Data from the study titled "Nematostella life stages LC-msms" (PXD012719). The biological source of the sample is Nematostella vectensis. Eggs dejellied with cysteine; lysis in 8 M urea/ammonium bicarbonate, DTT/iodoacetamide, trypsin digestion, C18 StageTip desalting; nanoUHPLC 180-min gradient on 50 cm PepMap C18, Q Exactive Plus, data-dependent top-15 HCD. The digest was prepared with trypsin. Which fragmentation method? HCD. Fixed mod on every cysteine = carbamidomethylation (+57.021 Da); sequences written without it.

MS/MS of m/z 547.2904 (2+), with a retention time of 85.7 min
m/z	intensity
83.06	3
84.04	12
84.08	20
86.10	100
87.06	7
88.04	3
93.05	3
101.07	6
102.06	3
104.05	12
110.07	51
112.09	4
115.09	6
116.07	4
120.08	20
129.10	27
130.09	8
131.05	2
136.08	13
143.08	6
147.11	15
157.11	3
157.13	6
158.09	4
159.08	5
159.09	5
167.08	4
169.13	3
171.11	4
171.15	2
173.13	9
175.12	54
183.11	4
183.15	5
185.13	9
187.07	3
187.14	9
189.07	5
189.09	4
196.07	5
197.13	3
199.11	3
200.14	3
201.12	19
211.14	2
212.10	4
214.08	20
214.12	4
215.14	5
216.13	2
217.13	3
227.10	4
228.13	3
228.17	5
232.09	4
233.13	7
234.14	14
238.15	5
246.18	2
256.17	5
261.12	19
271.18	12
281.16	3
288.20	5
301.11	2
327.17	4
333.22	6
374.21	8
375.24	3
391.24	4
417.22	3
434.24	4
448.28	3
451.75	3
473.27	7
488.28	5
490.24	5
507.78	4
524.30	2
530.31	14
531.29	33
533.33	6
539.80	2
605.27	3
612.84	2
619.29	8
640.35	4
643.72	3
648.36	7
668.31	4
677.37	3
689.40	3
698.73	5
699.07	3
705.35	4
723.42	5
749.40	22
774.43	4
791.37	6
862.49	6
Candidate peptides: {"[+43.0058]-STLTDSLVSK": "85%", "another sequence or form": "15%"}
PTMs: carbamylation on the N-terminus
Chemical formula: C45H80N12O19
Theoretical neutral mass: 1092.5663 Da
Precursor mass error: -0.0 ppm
Share of listed intensity explained: 33%
Cleavages seen: 8 of 9
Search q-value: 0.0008
Neutral mass: 1092.566 Da
Fragment annotation:
- y1 +K, 147.11
- y2 +S, 234.14
- y3 +V, 333.22
- y5 +SL, 533.33
- y6 +D, 648.36
- y7 +T, 749.40
- y8 +L, 862.49
- b1 +[+43.0058]-S, 131.05
- b2 +T, 232.09
- y1-H2O, 129.10
- y1-NH3, 130.09
- y2-H2O, 216.13
- y9-H2O++, 473.27
- b2-H2O, 214.08
- b3-H2O, 327.17
- imm. K-NH3, 84.08
- imm. L/I, 86.10
- imm. D, 88.04